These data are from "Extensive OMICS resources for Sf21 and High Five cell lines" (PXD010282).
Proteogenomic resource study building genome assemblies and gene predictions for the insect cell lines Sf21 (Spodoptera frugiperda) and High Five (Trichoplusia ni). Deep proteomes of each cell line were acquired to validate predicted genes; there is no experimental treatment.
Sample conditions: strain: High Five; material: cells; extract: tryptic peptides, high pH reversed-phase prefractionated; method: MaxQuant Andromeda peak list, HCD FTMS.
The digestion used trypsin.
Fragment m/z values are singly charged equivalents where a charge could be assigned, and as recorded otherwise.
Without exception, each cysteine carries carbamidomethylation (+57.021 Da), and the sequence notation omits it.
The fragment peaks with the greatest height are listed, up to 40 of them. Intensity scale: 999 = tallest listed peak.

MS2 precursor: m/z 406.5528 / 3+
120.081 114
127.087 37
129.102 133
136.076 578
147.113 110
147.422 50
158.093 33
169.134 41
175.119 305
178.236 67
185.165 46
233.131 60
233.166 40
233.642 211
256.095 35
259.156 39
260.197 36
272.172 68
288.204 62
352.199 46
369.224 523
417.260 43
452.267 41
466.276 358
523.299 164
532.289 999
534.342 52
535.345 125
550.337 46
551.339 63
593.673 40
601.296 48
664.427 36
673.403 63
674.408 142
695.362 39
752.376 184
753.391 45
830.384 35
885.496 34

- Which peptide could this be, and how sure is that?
  1. RFIDYGPPPR (99%)

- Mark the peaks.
  175.12 is y1, 272.17 is y2, 369.22 is y3, 466.28 is y4, 233.64 is y4²⁺, 523.30 is y5, 417.26 is b3, 532.29 is b4, 695.36 is b5, 752.38 is b6, 158.09 is y1-NH3, 352.20 is y3-NH3, 120.08 is immonium F, 136.08 is immonium Y